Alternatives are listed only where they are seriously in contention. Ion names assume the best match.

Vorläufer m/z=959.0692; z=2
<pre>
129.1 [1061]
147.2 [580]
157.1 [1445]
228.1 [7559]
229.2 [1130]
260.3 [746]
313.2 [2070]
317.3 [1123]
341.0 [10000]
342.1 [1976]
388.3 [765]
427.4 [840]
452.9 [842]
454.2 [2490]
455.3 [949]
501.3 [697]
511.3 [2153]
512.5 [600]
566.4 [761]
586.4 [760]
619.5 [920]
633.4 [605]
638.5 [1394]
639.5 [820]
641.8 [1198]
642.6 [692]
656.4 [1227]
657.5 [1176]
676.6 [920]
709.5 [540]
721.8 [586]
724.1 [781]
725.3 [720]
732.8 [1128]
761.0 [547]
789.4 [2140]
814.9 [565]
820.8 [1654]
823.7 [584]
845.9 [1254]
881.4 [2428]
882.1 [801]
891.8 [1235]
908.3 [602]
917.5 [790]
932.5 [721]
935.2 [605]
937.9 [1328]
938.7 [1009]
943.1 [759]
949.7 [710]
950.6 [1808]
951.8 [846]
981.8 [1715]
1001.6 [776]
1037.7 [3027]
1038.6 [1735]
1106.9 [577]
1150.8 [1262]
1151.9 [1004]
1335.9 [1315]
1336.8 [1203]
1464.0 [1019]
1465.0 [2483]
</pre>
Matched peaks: 147.2: y1 +K | 260.3: y2 +L | 317.3: y3 +G | 388.3: y4 +A | 501.3: y5 +L | 638.5: y6 +H | 709.5: y7 +A | 1037.7: y11 | 1150.8: y12 +I | 1335.9: y14 +GQ | 1464.0: y16 +GA | 732.8: y16²⁺ | 789.4: y17²⁺ +I | 845.9: y18²⁺ +L | 881.4: y19²⁺ +A | 157.1: b1 +(+43.01)-I | 228.1: b2 +A | 341.0: b3 +L | 454.2: b4 +I | 511.3: b5 +G | 313.2: a3 | 129.1: a1 or y1-H2O | 455.3: b4 iso1 | 512.5: b5 iso1 | 1038.6: y11 iso1 | 1151.9: y12 iso1 | 1336.8: y14 iso1
Proposed peptide: (+43.01)-IALIGAGQIGGTLAHLAGLK [90%]
Monoisotopic mass: 1916.1207 Da | Precursor error: +1.6 ppm | Intensity explained: 59% | Backbone bonds with an ion: 15 of 19 | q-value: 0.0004 | Taxon: Methylorubrum extorquens | Stretches of unproven order: G7-Q8, G10-L13

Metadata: Derived from Methylorubrum extorquens PA1. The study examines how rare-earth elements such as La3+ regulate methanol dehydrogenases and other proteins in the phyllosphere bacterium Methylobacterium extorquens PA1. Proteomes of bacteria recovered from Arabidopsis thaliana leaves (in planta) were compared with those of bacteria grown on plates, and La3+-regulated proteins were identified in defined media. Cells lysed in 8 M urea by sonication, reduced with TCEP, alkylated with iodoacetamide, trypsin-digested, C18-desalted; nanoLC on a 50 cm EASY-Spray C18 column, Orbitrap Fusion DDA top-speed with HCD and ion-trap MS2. Sample details: strain: PA1; material: bacterial cells. Peptides were produced with trypsin as the protease. Setup: Orbitrap Fusion, HCD. Low-resolution MS/MS; allow 0.5 m/z on fragment masses.